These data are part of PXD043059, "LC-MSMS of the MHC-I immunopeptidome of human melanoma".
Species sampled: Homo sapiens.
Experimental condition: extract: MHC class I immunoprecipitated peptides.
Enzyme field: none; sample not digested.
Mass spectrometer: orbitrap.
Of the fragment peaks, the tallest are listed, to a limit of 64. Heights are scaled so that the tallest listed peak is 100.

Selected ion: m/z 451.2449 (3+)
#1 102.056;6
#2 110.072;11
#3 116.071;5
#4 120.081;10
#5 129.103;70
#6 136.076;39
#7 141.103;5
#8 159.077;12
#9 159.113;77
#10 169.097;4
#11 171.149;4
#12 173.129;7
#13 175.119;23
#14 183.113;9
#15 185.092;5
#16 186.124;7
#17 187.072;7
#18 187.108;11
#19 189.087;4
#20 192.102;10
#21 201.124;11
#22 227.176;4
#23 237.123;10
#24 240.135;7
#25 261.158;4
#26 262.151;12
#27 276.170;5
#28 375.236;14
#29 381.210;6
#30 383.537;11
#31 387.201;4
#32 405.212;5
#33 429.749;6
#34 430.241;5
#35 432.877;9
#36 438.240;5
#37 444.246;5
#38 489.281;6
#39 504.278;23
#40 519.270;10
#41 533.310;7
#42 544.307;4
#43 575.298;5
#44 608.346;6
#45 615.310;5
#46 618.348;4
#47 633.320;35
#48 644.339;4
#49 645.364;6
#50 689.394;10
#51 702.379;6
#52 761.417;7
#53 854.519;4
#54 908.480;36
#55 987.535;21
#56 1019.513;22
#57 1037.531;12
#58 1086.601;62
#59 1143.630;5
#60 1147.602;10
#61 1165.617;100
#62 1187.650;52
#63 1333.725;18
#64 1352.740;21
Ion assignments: E immonium 102.056; F immonium 120.081; a2 159.113; b2-H2O 169.097; int(IS-CO) 173.129; y1 175.119; int(IS-H2O) 183.113; b2 187.108; int(IS) 201.124; y2 262.151; int(FK) 276.170; y3 375.236; y6^2 381.210; int(KEF-H2O) 387.201; int(KEF) 405.212; b4 444.246; y4 504.278; y8^2 519.270; int(KEFK) 533.310; y5-H2O 615.310; y5 633.320; b6-NH3 702.379; y6 761.417; y7 908.480; y8-H2O 1019.513; y8 1037.531; y9-H2O 1147.602; y9 1165.617
First choice: SVKEFKEEISR
Chance of being right: 0.99
Mods: none
Elemental formula: C59H98N16O20
Calculated monoisotopic mass: 1350.7143 Da
Intensity explained: 51%
Backbone bonds with an ion: 9 of 10
Taxon: Homo sapiens
Order not shown by the fragments: S1-V2